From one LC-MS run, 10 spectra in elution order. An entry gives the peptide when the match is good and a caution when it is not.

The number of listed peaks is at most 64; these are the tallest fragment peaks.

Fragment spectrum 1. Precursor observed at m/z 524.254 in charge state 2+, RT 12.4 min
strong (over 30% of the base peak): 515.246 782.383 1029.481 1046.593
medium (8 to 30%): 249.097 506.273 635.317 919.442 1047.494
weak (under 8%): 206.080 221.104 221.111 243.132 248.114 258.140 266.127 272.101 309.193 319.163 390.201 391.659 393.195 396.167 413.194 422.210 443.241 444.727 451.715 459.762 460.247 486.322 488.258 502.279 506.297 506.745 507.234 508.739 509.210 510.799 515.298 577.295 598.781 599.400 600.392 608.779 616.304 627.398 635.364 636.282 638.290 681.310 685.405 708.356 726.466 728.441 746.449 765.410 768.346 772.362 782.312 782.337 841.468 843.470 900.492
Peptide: QHFELMSR
Assignment confidence: very high
Protein's organism: Akkermansia muciniphila
Ions assigned: y3 at 393.195 | y4 at 506.273 | y5 at 635.317 | y6 at 782.383 | y7 at 919.442 | b2 at 266.127 | b3 at 413.194 | y4-H2O at 488.258 | y7-NH3 2+ at 451.715 | b2-H2O at 248.114 | b2-NH3 at 249.097 | b3-NH3 at 396.167 | b5-NH3 at 638.290 | b5-H2O 2+ at 319.163 | b6-H2O at 768.346 | precursor-H2O 2+ at 515.246 | internal EL at 243.132 | internal FEL at 390.201

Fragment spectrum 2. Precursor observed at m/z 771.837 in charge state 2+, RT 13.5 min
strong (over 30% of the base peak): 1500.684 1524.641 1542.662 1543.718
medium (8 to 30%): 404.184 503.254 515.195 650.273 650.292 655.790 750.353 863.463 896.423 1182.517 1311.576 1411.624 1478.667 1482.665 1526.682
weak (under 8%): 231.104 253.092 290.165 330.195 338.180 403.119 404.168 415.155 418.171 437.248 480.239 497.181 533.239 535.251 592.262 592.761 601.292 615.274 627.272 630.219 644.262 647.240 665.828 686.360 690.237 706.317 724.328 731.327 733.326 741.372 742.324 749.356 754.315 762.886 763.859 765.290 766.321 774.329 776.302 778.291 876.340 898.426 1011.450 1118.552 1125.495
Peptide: MTGAGNDFVM[Oxidation]VDNR
Assignment confidence: very high
Protein's organism: Akkermansia muciniphila
Ions assigned: y3 at 404.184 | y4 at 503.254 | y5 at 650.292 | y6 at 749.356 | y7 at 896.423 | y8 at 1011.450 | y9 at 1125.495 | y10 at 1182.517 | y11 2+ at 627.272 | y12 2+ at 655.790 | y13 at 1411.624 | y13 2+ at 706.317 | b5 at 418.171 | b7 at 647.240 | b6-NH3 at 515.195 | b7-NH3 at 630.219 | b8-H2O at 776.302 | b9-NH3 at 876.340 | precursor at 1542.662

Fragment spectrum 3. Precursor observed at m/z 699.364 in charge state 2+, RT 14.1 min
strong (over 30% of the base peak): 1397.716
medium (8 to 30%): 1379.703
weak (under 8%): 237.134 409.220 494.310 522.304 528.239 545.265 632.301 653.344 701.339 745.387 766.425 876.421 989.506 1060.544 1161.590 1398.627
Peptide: HVTAIMLSPDASR
Assignment confidence: very high
Protein's organism: Akkermansia muciniphila
Ions assigned: y5 at 545.265 | y6 at 632.301 | y7 at 745.387 | y8 at 876.421 | y9 at 989.506 | y10 at 1060.544 | y11 at 1161.590 | b2 at 237.134 | b4 at 409.220 | b5 at 522.304 | b6 at 653.344 | b7 at 766.425 | y5-NH3 at 528.239 | a5 at 494.310 | precursor at 1397.716

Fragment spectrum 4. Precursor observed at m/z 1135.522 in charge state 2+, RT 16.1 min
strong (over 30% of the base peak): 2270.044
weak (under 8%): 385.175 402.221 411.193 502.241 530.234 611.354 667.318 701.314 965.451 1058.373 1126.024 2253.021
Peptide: TSGHFPYYQESQYAPIPER
Assignment confidence: low
Ions assigned: y5 at 611.354 | b5 at 530.234 | a5 at 502.241 | precursor at 2270.044

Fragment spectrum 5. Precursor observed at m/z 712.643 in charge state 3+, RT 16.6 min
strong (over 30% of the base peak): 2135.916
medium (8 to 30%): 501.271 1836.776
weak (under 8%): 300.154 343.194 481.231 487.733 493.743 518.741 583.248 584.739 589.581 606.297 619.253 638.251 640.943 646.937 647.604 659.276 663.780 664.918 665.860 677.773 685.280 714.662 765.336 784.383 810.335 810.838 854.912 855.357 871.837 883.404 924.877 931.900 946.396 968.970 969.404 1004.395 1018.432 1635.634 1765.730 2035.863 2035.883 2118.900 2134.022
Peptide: TPTAFSC[Carbamidomethyl]GFMHDPADPATGR
Assignment confidence: high
Protein's organism: Akkermansia muciniphila
Ions assigned: y5 at 501.271 | y8 at 784.383 | y10 2+ at 518.741 | y16 at 1765.730 | y17 at 1836.776 | b3 at 300.154 | b7 at 765.336 | b9 at 969.404 | b11 2+ at 619.253 | b15 at 1635.634 | precursor at 2135.916

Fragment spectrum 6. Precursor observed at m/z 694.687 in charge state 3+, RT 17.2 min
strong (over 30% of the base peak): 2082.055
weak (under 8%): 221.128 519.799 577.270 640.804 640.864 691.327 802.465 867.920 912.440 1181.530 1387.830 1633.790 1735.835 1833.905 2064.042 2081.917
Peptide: TWNREDLEHVTLEQALK
Assignment confidence: high
Protein's organism: Akkermansia muciniphila
Ions assigned: y7 at 802.465 | y9 2+ at 519.799 | y11 2+ at 640.864 | b9 at 1181.530 | b10 2+ at 640.804 | b11 2+ at 691.327 | precursor at 2082.055

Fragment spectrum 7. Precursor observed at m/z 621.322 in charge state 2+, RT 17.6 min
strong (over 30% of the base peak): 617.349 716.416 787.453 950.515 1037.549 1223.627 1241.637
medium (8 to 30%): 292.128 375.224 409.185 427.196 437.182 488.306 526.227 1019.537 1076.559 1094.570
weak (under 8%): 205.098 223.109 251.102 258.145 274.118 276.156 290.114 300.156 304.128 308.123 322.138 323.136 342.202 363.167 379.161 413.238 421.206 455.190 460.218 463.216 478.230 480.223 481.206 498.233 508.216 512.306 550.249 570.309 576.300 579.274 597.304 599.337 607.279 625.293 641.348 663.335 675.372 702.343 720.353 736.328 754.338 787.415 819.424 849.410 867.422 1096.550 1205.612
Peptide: FGSYAVELVEK
Assignment confidence: very high
Protein's organism: Akkermansia muciniphila
Ions assigned: y2 at 276.156 | y3 at 375.224 | y4 at 488.306 | y5 at 617.349 | y6 at 716.416 | y7 at 787.453 | y8 at 950.515 | y9 at 1037.549 | y10 at 1094.570 | b2 at 205.098 | b3 at 292.128 | b4 at 455.190 | b5 at 526.227 | b6 at 625.293 | b7 at 754.338 | b8 at 867.422 | y2-H2O at 258.145 | y5-H2O at 599.337 | y9-H2O at 1019.537 | y10-H2O at 1076.559 | b3-H2O at 274.118 | b4-H2O at 437.182 | b5-H2O at 508.216 | b7-H2O at 736.328 | b8-H2O at 849.410 | a4 at 427.196 | a5 at 498.233 | a6 at 597.304 | precursor at 1241.637 | internal SY-CO at 223.109 | internal SY at 251.102 | internal GSY-H2O at 290.114 | internal AVE at 300.156 | internal SYA-H2O at 304.128 | internal GSY at 308.123 | internal SYA at 322.138 | internal VEL at 342.202 | internal GSYA at 379.161 | internal AVEL at 413.238 | internal SYAV at 421.206 | internal YAVE at 463.216

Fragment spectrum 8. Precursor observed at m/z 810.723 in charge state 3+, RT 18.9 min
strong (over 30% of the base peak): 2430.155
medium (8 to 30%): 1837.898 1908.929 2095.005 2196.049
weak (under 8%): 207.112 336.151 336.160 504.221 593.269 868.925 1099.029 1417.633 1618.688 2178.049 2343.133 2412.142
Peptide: SFTWATEAEKEHADFYSVALK
Assignment confidence: high
Protein's organism: Akkermansia muciniphila
Ions assigned: y15 2+ at 868.925 | y16 at 1837.898 | y17 at 1908.929 | y18 at 2095.005 | y19 at 2196.049 | y20 at 2343.133 | b3 at 336.151 | b5 at 593.269 | b12 at 1417.633 | y19-H2O at 2178.049 | b4-H2O at 504.221 | a2 at 207.112 | precursor at 2430.155

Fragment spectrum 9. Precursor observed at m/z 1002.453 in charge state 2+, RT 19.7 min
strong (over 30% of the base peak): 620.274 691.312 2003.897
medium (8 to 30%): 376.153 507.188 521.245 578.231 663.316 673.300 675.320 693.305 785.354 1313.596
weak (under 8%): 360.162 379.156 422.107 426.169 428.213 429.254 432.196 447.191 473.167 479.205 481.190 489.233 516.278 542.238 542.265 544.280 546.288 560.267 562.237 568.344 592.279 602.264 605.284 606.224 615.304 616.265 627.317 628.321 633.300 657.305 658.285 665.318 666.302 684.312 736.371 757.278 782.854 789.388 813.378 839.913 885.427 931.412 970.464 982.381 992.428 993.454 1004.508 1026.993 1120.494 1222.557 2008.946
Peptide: LM[Oxidation]DMLAPGGSMVTYGAMSR
Assignment confidence: low
Could also be: LMDM[Oxidation]LAPGGSMVTYGAMSR (very low)
These differ only in where the modification sits.
Protein's organism: Akkermansia muciniphila
Ions assigned under the best match: y5 at 521.245 | y6 at 684.312 | y7 at 785.354 | y13 at 1313.596 | y13 2+ at 657.305 | b3 at 376.153 | b4 at 507.188 | b5 at 620.274 | b6 at 691.312 | b11 at 1120.494 | y6-H2O at 666.302 | b5-H2O at 602.264 | b6-CH4SO at 627.317 | b6-H2O at 673.300 | a5 at 592.279 | a6 at 663.316 | precursor-H2O 2+ at 993.454 | precursor at 2003.897

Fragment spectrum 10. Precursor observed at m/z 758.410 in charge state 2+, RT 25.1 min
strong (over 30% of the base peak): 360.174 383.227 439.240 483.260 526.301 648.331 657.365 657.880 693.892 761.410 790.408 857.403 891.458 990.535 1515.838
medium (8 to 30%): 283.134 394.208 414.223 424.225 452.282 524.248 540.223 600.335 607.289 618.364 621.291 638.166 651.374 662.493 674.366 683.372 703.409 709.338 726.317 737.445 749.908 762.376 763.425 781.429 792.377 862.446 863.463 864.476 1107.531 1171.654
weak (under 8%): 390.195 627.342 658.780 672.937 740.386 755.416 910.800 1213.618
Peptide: MAPILQTIASLDSR
Assignment confidence: high
Protein's organism: Akkermansia muciniphila
Ions assigned: y6 at 648.331 | y7 at 761.410 | y9 at 990.535 | y12 2+ at 657.365 | b5 at 526.301 | b7 at 755.416 | y11-NH3 2+ at 600.335 | precursor-NH3 2+ at 749.908 | internal PILQ at 452.282

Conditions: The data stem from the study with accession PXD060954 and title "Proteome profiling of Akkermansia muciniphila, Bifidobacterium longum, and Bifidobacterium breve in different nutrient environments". This one is from Akkermansia muciniphila ATCC BAA-835. Cell pellets lysed in 8 M urea, reduced, FASP alkylation and trypsin digestion, C18 ZipTip desalting; nanoElute C18 (25 cm Aurora) separation on a timsTOF Pro in positive DDA-PASEF mode; spectral counting (NSAF) quantification. Sample conditions: strain: ATCC BAA-835; treatment: monoculture; medium: BHI base medium; material: cell pellet; time: 24 h. Protein cleavage by trypsin. Acquisition was done on timsTOF Pro.